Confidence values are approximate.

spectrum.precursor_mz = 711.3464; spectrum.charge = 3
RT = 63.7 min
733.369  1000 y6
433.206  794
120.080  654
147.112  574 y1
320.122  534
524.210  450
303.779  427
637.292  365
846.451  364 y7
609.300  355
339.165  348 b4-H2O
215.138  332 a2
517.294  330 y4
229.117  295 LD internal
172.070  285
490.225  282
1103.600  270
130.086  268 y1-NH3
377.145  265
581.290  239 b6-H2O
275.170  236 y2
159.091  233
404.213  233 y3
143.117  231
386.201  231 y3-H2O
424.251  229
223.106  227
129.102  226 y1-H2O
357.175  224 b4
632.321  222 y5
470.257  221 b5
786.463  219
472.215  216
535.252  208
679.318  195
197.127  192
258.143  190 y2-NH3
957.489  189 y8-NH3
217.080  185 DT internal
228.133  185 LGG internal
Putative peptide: ELGGLELDTDDQLTN[Deamidated]IEQK
Confidence in the match: 0.99
Modifications: deamidation on N15
Formula: C89H146N22O38
Intensity explained: 48%
Protein: Tropomyosin-2-like (LOC116287308, A0A6P8H2K8)

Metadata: The sample comes from Actinia fragacea. Protease used: trypsin. Fragmentation: HCD; instrument: Q Exactive HF.